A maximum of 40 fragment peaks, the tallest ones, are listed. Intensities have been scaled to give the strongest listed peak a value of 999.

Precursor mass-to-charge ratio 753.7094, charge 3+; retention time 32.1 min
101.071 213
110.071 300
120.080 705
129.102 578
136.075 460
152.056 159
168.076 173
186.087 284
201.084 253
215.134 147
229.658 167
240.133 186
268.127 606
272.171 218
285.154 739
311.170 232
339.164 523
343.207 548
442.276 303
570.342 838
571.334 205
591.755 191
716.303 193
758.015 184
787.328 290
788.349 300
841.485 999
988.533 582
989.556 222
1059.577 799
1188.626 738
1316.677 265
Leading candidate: QGVAESAYHQEAFGTLQVAPR
Confidence: 0.99
Molecular formula: C99H151N29O32
Intensity explained: 62%
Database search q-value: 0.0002
Protein's organism: Vibrio cholerae
Measured neutral mass: 2258.106 Da
Matched peaks: 272.171 y2; 343.207 y3; 442.276 y4; 841.485 y8; 1188.626 y11; 1316.677 y12; 186.087 b2; 285.154 b3; 168.076 b2-H2O; 268.127 b3-NH3; 339.164 b4-NH3; 788.349 b8-H2O; 591.755 b11-H2O(2+); 101.071 a1; 201.084 internal AE; 110.071 imm. H; 120.080 imm. F; 136.075 imm. Y

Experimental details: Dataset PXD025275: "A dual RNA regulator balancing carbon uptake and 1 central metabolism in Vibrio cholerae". Sample organism: Vibrio cholerae O1 biovar El Tor str. N16961. Conditions of this sample: material: cell lysate immunoprecipitate; genotype: wild type with SPA-tagged vcdP over-expression plasmid; treatment: anti-FLAG pull-down; medium: LB; time: mid-log phase. Proteins were digested with trypsin. Acquired on Q Exactive Plus with HCD.